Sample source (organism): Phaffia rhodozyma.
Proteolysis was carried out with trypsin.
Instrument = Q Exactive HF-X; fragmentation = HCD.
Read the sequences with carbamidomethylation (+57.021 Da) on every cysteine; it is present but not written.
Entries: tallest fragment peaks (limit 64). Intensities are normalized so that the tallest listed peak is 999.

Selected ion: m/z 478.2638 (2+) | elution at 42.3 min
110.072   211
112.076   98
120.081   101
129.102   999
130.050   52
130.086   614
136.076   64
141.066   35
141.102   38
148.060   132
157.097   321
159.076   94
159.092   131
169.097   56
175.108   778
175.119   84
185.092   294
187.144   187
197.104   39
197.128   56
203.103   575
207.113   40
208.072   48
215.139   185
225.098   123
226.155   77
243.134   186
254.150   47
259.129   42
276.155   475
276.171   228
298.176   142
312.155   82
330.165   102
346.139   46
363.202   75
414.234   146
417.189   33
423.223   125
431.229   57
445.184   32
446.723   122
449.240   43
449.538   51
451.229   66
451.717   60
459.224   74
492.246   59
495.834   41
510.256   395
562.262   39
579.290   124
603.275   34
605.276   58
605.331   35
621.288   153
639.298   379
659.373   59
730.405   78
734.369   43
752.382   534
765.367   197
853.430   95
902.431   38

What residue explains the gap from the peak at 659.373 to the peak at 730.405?
The residue matching the gap of 71.032 is alanine (A), residue mass 71.037.

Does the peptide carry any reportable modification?
The answer is no.

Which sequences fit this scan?
GAPALDNLGK
Estimated probability: 99%

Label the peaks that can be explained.
129.10 y1-H2O; 130.09 y1-NH3; 414.23 y8++; 621.29 b7-H2O; 639.30 b7; 659.37 y6; 730.41 y7; 734.37 b8-H2O; 752.38 b8